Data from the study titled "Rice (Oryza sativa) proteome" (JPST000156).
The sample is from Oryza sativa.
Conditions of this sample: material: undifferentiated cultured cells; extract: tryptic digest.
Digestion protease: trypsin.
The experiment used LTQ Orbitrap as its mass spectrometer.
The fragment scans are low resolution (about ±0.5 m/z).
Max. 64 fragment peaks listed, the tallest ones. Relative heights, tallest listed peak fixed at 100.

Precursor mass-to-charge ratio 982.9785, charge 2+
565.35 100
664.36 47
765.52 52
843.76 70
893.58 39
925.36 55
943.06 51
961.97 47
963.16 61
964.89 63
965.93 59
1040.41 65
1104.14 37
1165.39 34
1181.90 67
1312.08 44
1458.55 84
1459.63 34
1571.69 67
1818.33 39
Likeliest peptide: ETYLSDSEFQTVFGITK
P(correct): 90%
PTMs: none | Calculated mass: 1963.9415 Da | Precursor mass error: +0.5 ppm | Backbone bonds with an ion: 7 of 16 | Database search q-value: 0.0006 | Measured neutral mass: 1963.942 Da | Order taken from the database: E1-Y3, S5-E8, F13-K17
Fragment ions:
565.35 100 y5
664.36 47 y6
765.52 52 y7
843.76 70 ?
893.58 39 y8
925.36 55 b8
943.06 51 ?
961.97 47 ?
963.16 61 ?
964.89 63 ?
965.93 59 ?
1040.41 65 y9
1104.14 37 ?
1165.39 34 ?
1181.90 67 ?
1312.08 44 ?
1458.55 84 y13
1459.63 34 y13+i
1571.69 67 y14
1818.33 39 ?